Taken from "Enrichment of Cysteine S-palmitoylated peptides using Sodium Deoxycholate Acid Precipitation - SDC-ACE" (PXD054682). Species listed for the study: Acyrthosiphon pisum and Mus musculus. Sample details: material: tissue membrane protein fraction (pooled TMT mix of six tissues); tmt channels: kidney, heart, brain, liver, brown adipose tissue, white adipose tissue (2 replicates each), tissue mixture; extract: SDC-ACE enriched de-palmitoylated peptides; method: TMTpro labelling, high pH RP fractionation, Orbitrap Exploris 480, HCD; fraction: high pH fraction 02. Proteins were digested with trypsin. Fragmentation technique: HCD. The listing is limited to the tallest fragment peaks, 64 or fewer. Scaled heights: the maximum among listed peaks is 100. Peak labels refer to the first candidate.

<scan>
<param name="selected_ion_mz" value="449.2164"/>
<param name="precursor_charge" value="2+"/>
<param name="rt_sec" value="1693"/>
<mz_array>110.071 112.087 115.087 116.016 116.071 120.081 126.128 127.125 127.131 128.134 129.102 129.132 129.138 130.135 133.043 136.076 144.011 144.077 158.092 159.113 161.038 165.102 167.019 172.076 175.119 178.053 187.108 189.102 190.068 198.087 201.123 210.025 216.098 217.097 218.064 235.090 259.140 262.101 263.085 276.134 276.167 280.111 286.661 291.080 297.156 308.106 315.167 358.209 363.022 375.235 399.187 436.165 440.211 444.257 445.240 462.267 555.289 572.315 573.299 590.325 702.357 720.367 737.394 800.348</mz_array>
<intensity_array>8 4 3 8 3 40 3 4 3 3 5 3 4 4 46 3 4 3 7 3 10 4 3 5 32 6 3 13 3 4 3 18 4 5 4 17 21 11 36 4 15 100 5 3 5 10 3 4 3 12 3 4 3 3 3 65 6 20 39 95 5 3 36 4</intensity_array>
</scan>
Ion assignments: 175.119 y1+ +R | 276.167 y2+ +T | 375.235 y3+ +V | 462.267 y4+ +S | 590.325 y5+ +Q | 737.394 y6+ +F | 308.106 b2+ +C[Carbamidomethyl]F | 436.165 b3+ +Q | 158.092 y1-NH3+ | 259.140 y2-NH3+ | 358.209 y3-NH3+ | 444.257 y4-H2O+ | 445.240 y4-NH3+ | 572.315 y5-H2O+ | 573.299 y5-NH3+ | 286.661 y5-H2O++ | 720.367 y6-NH3+ | 133.043 a1+ | 280.111 a2+ | 440.211 prec-H2O++ | 159.113 SV-CO internal | 187.108 SV internal | 198.087 QS-H2O internal | 201.123 VT internal | 216.098 QS internal | 276.134 FQ internal | 297.156 QSV-H2O internal | 315.167 QSV internal | 112.087 imm(R-NH3) | 120.081 imm(F)
Best candidate: C[Carbamidomethyl]FQSVTR (prob. 0.99)
Modified residues: carbamidomethylation on C1; Formula: C37H60N12O12S; Matched intensity: 73%; Backbone bonds with an ion: 6 of 6; Source protein: 4'-phosphopantetheine phosphatase (Pank4, Q80YV4); Protein positions: 537-543; Protein's organism: Mus musculus; Measured neutral mass: 896.418 Da